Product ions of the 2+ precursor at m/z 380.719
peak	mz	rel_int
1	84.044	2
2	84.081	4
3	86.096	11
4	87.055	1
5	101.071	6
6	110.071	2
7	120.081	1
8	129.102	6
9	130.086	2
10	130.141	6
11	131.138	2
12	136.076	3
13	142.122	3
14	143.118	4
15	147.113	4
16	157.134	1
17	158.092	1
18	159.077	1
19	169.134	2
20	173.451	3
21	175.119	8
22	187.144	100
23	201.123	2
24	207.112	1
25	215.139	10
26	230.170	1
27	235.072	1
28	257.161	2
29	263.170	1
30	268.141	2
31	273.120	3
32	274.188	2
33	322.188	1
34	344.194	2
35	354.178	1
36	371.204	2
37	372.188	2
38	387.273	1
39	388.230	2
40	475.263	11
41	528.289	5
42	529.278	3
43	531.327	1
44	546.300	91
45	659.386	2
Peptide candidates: {"TIASNVR": 0.99}
Modifications: none
Calculated monoisotopic mass: 759.4239 Da
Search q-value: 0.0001
Stretches of unproven order: none
Annotation: 86.10 immonium L/I; 87.06 immonium N; 158.09 y(1)-17; 159.08 AS internal; 175.12 y(1); 187.14 a(2); 215.14 b(2); 257.16 y(2)-17; 273.12 ASN internal; 274.19 y(2); 371.20 y(3)-17; 372.19 ASNV internal; 388.23 y(3); 475.26 y(4); 528.29 y(5)-18; 529.28 y(5)-17; 546.30 y(5); 659.39 y(6)

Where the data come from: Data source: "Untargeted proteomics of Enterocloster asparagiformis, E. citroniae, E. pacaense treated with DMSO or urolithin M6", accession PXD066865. Recorded for this sample: material: cell lysate; treatment: vehicle (DMSO); time: 4 h. The protein sample was treated with trypsin for digestion. The instrument was Orbitrap Fusion.